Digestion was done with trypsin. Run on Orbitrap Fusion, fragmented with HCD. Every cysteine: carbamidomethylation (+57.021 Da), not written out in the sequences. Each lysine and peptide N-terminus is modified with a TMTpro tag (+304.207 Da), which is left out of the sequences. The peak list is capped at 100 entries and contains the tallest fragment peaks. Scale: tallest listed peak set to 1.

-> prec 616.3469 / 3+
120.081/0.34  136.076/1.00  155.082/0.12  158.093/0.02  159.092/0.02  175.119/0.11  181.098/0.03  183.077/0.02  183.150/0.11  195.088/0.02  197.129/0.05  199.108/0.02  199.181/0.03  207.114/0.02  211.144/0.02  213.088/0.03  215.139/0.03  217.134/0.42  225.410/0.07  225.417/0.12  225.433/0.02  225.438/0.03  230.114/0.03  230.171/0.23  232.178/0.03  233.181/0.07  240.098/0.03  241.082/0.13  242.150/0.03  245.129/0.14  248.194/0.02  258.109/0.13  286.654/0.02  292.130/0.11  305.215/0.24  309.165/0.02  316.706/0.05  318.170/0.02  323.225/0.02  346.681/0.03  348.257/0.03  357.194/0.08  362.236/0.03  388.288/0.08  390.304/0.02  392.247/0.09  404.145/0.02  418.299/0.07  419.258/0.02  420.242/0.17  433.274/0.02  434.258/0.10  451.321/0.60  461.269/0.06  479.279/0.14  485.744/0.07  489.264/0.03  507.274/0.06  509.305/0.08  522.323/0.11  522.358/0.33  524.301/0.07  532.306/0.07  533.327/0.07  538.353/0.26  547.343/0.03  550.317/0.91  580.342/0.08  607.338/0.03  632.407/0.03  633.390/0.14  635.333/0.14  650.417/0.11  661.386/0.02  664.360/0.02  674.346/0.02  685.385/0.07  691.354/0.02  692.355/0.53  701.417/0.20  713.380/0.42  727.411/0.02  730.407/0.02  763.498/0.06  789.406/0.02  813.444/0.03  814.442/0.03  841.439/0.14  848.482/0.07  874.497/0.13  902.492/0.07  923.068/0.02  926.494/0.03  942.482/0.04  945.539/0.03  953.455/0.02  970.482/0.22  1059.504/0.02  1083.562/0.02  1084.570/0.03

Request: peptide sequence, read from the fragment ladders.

Precursor m/z 616.3469, charge 3+, neutral mass 1846.019 Da.

The y ions, taken from the C-terminus, build up from water plus a proton (19.018):
y1 451.321: +432.303 = K(+304.21)
y2 538.353: +87.032 = S
y3 701.417: +163.064 = Y
y4 848.482: +147.065 = F
y5 945.539: +97.057 = P
Delta mass, final y ion to intact peptide (MH+): 901.49 = an unread stretch

b series, read from the N-terminus, beginning at a proton (1.007):
b1 420.242: +419.235 = D with the terminal +304.21
b2 507.274: +87.032 = S
b3 635.333: +128.059 = Q
b4 692.355: +57.022 = G
b5 789.406: +97.051 = P
b6 902.492: +113.086 = L/I

The matched sequence, DSQGPLPFYSK, has a theoretical mass of 1846.012 Da. The mass differences alone cannot distinguish L from I.

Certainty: 99%
Ions assigned: 120.081: imm. F, 136.076: imm. Y, 305.215: intact tag, 392.247: a1, 420.242: b1, 451.321: y1, 479.279: a2, 489.264: b2-H2O, 507.274: b2, 538.353: y2, 607.338: a3, 635.333: b3, 664.360: a4, 674.346: b4-H2O, 692.355: b4, 701.417: y3, 789.406: b5, 848.482: y4, 874.497: a6, 902.492: b6, 945.539: y5